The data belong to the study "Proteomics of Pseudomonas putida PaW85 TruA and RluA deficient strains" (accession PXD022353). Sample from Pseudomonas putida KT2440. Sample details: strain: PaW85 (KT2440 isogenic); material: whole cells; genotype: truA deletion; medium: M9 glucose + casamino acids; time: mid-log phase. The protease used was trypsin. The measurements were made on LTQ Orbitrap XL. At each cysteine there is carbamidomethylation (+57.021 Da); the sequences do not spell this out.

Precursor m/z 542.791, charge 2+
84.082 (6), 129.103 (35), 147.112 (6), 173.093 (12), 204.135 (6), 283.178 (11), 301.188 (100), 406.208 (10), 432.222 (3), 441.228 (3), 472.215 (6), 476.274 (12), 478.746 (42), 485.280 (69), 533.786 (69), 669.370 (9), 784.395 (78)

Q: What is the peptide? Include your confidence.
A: DAREPSKPGK (0.99)

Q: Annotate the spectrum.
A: 147.112 y1 | 204.135 y2 | 301.188 y3 | 485.280 y9 2+ | 472.215 b4 | 784.395 b7 | 441.228 b8 2+ | 129.103 y1-H2O | 283.178 y3-H2O | 476.274 y9-H2O 2+ | 432.222 b8-H2O 2+ | 533.786 parent-H2O 2+ | 84.082 imm. K-NH3

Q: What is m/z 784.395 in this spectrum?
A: The peak at m/z 784.395 comes from b7, that is, the first 7 residues (DAREPSK), charge 1+.

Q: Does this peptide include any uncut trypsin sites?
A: Yes; the enzyme missed 1, after R3.